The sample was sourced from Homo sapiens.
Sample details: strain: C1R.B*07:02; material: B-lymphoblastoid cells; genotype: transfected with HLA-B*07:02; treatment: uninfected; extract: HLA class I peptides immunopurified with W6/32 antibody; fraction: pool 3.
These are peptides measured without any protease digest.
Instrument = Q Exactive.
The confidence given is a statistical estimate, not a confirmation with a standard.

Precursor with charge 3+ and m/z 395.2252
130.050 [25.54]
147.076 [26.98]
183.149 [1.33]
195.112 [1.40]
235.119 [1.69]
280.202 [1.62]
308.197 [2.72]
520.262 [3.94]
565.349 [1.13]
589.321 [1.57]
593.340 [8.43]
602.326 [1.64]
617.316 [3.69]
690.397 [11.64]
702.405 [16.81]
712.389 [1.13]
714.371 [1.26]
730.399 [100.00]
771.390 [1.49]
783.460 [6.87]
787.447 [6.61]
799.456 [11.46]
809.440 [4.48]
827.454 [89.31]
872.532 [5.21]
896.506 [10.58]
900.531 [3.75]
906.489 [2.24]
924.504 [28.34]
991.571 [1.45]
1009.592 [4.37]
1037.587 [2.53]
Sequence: HPREPLPPIQ - firm
Modifications: none
Intensity explained: 92%
Backbone bonds with an ion: 7 of 9
Protein: X-ray repair cross-complementing protein 5 (XRCC5, P13010)
Taxon: Homo sapiens
Order taken from the database: H1-P2, R3-E4
Fragment ions: 130.050 [y1-NH3], 147.076 [y1], 195.112 [PP internal], 235.119 [b2], 308.197 [PLP internal], 520.262 [b4], 589.321 [a5], 593.340 [PREPL internal], 617.316 [b5], 690.397 [PREPLP internal], 702.405 [a6], 712.389 [b6-H2O], 730.399 [b6], 799.456 [a7], 809.440 [b7-H2O], 827.454 [b7], 896.506 [a8], 906.489 [b8-H2O], 924.504 [b8], 1009.592 [a9], 1037.587 [b9]